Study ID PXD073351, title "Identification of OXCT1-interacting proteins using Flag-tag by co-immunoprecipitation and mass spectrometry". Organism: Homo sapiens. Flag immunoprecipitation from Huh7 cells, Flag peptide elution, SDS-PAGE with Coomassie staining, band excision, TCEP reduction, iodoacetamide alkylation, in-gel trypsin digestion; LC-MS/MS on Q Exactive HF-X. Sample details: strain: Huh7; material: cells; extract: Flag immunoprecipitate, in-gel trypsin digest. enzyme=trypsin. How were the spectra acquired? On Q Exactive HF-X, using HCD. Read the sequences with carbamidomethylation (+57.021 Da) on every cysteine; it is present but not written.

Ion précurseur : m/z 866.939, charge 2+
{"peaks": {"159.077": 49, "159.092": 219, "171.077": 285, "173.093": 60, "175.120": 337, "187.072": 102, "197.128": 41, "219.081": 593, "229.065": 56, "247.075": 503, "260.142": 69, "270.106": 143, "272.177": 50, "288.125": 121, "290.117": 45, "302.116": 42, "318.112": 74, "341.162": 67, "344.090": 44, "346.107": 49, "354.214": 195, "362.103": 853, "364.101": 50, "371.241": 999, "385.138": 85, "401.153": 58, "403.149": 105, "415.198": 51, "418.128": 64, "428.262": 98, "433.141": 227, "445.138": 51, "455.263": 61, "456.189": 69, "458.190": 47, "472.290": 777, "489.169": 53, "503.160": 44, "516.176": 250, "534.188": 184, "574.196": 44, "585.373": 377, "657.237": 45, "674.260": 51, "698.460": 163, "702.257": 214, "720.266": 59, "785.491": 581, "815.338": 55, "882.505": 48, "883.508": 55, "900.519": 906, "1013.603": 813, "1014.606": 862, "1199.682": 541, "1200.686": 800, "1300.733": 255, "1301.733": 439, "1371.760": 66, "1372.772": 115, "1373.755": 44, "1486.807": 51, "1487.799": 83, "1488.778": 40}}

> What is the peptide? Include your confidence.
1. N(+0.98)MDATWLDSLLTPVR [very strong]

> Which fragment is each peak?
159.08 -> internal-DA-CO, 159.09 -> immonium W, 173.09 -> internal-AT, 175.12 -> y1, 187.07 -> internal-DA, 197.13 -> internal-PV, 219.08 -> a2, 229.07 -> b2-H2O, 247.08 -> b2, 318.11 -> internal-MDA, 344.09 -> b3-H2O, 354.21 -> y3-NH3, 362.10 -> b3, 371.24 -> y3, 415.20 -> internal-WLD, 433.14 -> b4, 455.26 -> y4-NH3, 472.29 -> y4, 516.18 -> b5-H2O, 534.19 -> b5, 585.37 -> y5, 698.46 -> y6, 702.26 -> b6-H2O, 720.27 -> b6, 785.49 -> y7, 815.34 -> b7-H2O, 882.51 -> y8-H2O, 900.52 -> y8, 1013.60 -> y9, 1014.61 -> y9 isotope, 1199.68 -> y10, 1200.69 -> y10 isotope, 1300.73 -> y11, 1371.76 -> y12, 1486.81 -> y13, 1487.80 -> y13 isotope